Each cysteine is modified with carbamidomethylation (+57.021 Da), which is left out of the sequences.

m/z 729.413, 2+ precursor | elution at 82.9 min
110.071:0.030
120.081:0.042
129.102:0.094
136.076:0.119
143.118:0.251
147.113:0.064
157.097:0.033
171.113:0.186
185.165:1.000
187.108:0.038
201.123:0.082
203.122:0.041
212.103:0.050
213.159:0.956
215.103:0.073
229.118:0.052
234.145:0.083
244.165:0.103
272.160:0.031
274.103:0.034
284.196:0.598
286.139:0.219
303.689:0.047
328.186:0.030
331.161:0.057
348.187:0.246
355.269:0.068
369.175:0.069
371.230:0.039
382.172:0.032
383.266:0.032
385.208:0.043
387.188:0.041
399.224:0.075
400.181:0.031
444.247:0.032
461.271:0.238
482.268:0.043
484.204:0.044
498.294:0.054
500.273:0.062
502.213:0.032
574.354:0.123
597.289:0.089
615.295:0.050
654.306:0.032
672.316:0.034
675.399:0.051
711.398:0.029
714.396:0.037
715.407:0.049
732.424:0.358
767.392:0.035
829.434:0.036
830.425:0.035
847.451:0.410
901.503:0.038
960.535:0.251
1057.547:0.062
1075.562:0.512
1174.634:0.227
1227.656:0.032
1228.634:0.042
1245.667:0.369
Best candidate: LVAVDIDGTLLNSK
Match probability: 99%
PTMs: none
Intensity explained: 86%
Cleavages seen: 12 of 13
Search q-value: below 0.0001
Protein: Sugar-phosphatase (yidA, A0AAX1K5X3)
Location: 5-18
Residues whose order the peaks leave open: L1-V2
Assigned peaks: 147.113 y1+; 234.145 y2+; 348.187 y3+; 461.271 y4+; 574.354 y5+; 675.399 y6+; 732.424 y7+; 847.451 y8+; 960.535 y9+; 1075.562 y10+; 1174.634 y11+; 1245.667 y12+; 213.159 b2+; 284.196 b3+; 383.266 b4+; 498.294 b5+; 129.102 y1-H2O+; 331.161 y3-NH3+; 444.247 y4-NH3+; 829.434 y8-H2O+; 830.425 y8-NH3+; 1057.547 y10-H2O+; 1227.656 y12-H2O+; 1228.634 y12-NH3+; 185.165 a2+; 355.269 a4+; 143.118 internal VA-CO; 171.113 internal VA; 187.108 internal VD-CO; 201.123 internal DI-CO; 215.103 internal VD; 229.118 internal DI; 272.160 internal GTL; 274.103 internal DGT; 286.139 internal AVD; 328.186 internal VDI; 385.208 internal VAVD; 387.188 internal IDGT; 399.224 internal AVDI

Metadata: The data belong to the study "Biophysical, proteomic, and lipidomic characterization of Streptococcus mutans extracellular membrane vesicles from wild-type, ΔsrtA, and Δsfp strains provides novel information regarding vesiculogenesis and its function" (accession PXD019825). Species of origin: Streptococcus mutans serotype C. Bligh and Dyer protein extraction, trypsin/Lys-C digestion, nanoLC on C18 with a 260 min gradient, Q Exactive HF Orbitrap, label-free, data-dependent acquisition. Experimental condition: material: cytoplasmic membrane; medium: Terleckyj defined medium; genotype: wild type. The proteins underwent trypsin digestion. Which instrument? Q Exactive HF.